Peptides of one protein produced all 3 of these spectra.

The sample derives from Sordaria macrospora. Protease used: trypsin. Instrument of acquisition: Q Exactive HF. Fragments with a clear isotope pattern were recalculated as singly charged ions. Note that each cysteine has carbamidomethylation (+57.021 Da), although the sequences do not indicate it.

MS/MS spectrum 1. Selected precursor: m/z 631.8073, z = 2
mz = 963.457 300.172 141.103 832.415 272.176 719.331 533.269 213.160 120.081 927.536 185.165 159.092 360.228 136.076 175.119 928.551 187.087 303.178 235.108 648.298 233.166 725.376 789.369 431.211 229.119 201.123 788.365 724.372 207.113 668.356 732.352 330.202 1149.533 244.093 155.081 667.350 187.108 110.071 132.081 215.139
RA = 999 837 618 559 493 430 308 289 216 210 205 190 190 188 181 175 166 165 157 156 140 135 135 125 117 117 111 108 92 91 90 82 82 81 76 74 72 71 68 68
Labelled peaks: y1 +R (175.119); y2 +Q (303.178); y4 +TE (533.269); y5 +D (648.298); y6 +A (719.331); y7 +L (832.415); y8 +M (963.457); y9 +W (1149.533); b2 +IW (300.172); b3 +M (431.211); a2 (272.176); imm(W) (159.092)
ID: IWMLADTEQR, 90%

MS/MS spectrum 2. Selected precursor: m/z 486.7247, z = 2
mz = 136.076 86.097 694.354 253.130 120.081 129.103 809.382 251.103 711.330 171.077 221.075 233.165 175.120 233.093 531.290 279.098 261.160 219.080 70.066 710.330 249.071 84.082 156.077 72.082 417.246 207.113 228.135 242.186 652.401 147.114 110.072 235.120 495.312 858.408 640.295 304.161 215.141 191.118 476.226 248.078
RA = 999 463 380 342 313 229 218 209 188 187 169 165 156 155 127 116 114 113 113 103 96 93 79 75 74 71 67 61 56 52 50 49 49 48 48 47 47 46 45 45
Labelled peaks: y1 +R (175.120); y2 +E (304.161); y3 +L (417.246); y4 +N (531.290); y5 +Y (694.354); y6 +D (809.382); b2 +YD (279.098); a2 (251.103); int NL (228.135); imm(L/I) (86.097); imm(Y) (136.076)
ID: YDYNLER, 99%

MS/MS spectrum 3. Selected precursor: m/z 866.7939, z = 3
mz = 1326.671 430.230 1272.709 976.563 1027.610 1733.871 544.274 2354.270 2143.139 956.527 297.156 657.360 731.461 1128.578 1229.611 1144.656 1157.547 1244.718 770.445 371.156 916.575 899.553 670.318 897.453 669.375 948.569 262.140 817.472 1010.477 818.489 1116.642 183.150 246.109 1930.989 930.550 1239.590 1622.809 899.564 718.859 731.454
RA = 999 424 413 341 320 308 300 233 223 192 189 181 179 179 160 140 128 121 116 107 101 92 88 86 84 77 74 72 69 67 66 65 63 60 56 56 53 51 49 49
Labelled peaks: y2 +DK (262.140); y4 +PA (430.230); y5 +N (544.274); y6 +I (657.360); y7 +L (770.445); y8 +W (956.527); y10 +GD (1128.578); y11 +T (1229.611); y12 +P (1326.671); y15 +PAQ (1622.809); y20 (2143.139); b3 +TGS (246.109); b7 (669.375); b10 +PPL (976.563); b12 +PA (1144.656); b13 +Q (1272.709); y13-H2O 2+ (718.859); a10 (948.569); a13 (1244.718); int PAQ (297.156); int PTGD (371.156); int PTGDWL (670.318)
ID: TGSPLGRPPLPAQPTGDWLINPADK, 99%

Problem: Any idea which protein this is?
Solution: EDE1 protein (SMACR_08160, A0A8S8ZCT8).

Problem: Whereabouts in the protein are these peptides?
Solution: IWMLADTEQR (193-202), TGSPLGRPPLPAQPTGDWLINPADK (281-305), YDYNLER (1317-1323).

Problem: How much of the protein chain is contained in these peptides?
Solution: 42 of its 1332 residues (3%).